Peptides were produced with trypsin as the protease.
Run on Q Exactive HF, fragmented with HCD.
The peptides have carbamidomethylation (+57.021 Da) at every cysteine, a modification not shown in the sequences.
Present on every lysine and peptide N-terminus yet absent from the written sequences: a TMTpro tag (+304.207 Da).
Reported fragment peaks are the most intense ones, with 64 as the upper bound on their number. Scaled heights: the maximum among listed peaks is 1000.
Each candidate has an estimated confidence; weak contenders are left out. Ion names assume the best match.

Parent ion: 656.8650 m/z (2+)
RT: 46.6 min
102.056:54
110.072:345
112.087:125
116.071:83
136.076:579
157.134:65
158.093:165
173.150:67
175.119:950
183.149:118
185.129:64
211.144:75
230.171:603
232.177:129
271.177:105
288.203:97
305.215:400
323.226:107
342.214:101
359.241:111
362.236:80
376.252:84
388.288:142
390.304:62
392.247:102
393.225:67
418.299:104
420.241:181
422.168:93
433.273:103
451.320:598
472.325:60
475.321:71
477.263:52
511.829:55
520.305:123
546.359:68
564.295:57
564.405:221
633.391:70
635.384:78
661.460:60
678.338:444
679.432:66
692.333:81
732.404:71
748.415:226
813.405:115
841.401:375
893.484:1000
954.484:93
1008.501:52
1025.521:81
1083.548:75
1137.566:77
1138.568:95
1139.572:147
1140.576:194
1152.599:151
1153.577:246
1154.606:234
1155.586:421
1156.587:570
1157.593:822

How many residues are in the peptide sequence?
A total of 9 residues.

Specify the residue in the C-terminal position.
Arginine (R)

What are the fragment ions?
893.484 y8
175.119 y1
136.076 immonium Y
678.338 b4
305.215 tag ion
841.401 b5
420.241 b1
158.093 y1-NH3
112.087 immonium R-NH3
813.405 a5
359.241 y3
271.177 y2-NH3
392.247 a1
342.214 y3-NH3
288.203 y2
954.484 b6
422.168 internal GSNY
1025.521 b7
635.384 y5
732.404 y6-NH3
472.325 y4
564.295 b3
1008.501 b7-NH3
477.263 b2

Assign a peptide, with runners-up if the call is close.
  DGSNYIALR (0.99)

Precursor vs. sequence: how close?
Calculated m/z 656.8627 implies an error of +3.6 ppm.

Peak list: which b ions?
b1, b2, b3, b4, b5, b6 and b7.